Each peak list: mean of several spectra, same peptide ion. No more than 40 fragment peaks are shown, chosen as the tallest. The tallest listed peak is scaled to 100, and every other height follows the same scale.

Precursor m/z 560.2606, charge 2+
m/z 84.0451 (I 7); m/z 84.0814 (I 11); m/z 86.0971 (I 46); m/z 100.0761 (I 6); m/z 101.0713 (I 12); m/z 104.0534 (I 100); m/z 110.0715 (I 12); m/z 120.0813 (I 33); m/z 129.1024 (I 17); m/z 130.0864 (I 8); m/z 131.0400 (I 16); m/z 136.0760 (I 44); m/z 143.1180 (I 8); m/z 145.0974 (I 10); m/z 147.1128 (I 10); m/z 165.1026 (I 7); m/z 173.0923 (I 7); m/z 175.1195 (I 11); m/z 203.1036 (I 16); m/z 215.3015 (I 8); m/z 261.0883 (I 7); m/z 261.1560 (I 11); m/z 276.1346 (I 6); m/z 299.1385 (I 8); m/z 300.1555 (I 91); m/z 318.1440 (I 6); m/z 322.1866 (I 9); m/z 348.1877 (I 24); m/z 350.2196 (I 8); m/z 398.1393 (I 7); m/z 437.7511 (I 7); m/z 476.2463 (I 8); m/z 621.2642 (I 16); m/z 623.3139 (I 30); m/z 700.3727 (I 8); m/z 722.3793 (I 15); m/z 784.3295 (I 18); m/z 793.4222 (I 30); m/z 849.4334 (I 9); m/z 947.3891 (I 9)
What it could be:
#1 MY[Dioxidation]AVFQSGGK	0.99
Molecular formula: C49H74N12O16S
Share of listed intensity explained: 52%
Bonds covered: 7 of 9
Protein match: Large ribosomal subunit protein bL21 (rplU, P0AG48)
Position in protein: 1-10
Assignments:
147.1128 y1
261.1560 y3
348.1877 y4
476.2463 y5
623.3139 y6
722.3793 y7
793.4222 y8
398.1393 b3
129.1024 y1-H2O
130.0864 y1-NH3
276.1346 int. FQ
84.0451 imm(Q-NH3)
84.0814 imm(K-NH3)
101.0713 imm(Q)
104.0534 imm(M)
120.0813 imm(F)
136.0760 imm(Y)

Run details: Organism(s): Escherichia coli. Precursors were fragmented using HCD.